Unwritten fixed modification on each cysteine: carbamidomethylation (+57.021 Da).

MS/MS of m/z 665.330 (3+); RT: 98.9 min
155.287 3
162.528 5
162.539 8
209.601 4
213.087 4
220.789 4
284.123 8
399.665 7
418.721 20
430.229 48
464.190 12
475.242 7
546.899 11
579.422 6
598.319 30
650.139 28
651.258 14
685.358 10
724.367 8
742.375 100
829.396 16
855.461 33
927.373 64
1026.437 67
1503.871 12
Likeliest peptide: RAS[Phospho]GQAFEVILGSPAPDAK - almost certain, 99%
Modifications: phosphorylation on S3
Neutral mass: 1992.968 Da
Peak identities: y8 (742.375); b9 (1026.437); b8 (927.373); y4 (430.229); y9 (855.461); y6 (598.319); b8-H3PO4 (829.396); b6 (651.258); b8 2+ (464.190); y7 (685.358); y8-H2O (724.367); int APD (284.123); b7 2+ (399.665); int PD (213.087)

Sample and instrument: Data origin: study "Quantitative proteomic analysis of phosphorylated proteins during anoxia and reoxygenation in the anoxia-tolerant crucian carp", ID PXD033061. Organism: Carassius carassius. Sample conditions: material: brain; extract: phosphopeptides (TiO2 enrichment). The proteins underwent trypsin digestion. The spectra were recorded on Q Exactive.